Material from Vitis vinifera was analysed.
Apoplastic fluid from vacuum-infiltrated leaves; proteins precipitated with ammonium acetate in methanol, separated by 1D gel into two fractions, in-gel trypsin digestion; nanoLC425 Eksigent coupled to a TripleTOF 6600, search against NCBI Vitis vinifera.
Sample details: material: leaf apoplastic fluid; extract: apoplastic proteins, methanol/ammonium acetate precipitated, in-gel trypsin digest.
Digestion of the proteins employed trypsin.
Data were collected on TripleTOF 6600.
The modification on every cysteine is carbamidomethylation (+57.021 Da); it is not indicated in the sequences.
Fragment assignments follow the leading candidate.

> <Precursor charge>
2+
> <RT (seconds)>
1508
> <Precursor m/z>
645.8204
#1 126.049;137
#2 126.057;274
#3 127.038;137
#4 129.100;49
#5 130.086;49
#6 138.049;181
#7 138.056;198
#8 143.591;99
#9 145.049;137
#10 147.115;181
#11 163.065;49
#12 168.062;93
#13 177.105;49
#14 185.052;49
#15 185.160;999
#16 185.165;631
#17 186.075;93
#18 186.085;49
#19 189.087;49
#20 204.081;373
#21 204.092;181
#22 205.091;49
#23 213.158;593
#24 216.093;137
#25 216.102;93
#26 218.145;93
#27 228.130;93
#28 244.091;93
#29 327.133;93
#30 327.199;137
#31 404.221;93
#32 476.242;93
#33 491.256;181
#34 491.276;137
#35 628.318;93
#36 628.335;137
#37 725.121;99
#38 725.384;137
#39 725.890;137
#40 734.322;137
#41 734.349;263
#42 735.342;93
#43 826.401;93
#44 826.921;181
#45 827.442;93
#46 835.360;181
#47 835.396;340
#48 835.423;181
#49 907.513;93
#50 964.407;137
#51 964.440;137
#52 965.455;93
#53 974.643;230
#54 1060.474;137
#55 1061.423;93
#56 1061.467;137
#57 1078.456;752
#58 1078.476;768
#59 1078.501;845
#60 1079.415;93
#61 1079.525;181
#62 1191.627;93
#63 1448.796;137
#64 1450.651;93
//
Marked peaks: [(147.115, "y1 +K"), (218.145, "y2 +A"), (404.221, "y3 +W"), (491.256, "y4 +S"), (734.349, "y6 +NE"), (835.396, "y7 +T"), (964.440, "y8 +E"), (1078.476, "y9 +N"), (213.158, "b2 +VI"), (327.199, "b3 +N"), (129.100, "y1-H2O"), (130.086, "y1-NH3"), (1060.474, "y9-H2O"), (1061.467, "y9-NH3"), (185.165, "a2"), (735.342, "y6 M+1"), (965.455, "y8 M+1")]
Call: VINETNESWAK
Posterior probability: 0.99
Modifications: none
Molecular formula: C56H87N15O20
Bonds covered: 8 of 10
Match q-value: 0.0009